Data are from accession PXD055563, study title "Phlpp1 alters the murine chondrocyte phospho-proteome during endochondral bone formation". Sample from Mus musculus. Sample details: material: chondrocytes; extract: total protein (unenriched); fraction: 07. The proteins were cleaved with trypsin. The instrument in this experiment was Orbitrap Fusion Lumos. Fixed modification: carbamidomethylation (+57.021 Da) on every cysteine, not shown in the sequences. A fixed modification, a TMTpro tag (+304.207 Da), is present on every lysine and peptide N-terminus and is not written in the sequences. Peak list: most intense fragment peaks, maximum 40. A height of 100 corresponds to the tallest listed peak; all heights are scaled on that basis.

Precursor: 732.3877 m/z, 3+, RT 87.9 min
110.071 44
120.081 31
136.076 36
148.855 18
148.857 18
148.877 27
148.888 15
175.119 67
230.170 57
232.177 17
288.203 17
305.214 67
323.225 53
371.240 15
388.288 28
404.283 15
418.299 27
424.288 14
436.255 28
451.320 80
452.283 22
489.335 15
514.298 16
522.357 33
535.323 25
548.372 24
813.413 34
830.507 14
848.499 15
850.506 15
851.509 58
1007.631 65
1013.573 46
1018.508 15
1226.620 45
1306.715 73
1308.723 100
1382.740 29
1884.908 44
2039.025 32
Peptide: MVYDMEN(deam)GKFPVR
Match confidence: highly likely
Molecular formula: C86[13C]14H157N19[15N]4O27S2; Calculated monoisotopic mass: 2194.1412 Da; Taxon: Mus musculus; Measured neutral mass: 2194.141 Da; Stretches of unproven order: Y3-D4, M5-N7, G8-F10, P11-V12
Peak labels: 175.12 y1, 305.21 tag ion, 1007.63 y6, 136.08 Imm-Y, 813.41 b4, 120.08 Imm-F, 1382.74 y9, 436.26 b1, 535.32 b2, 371.24 y3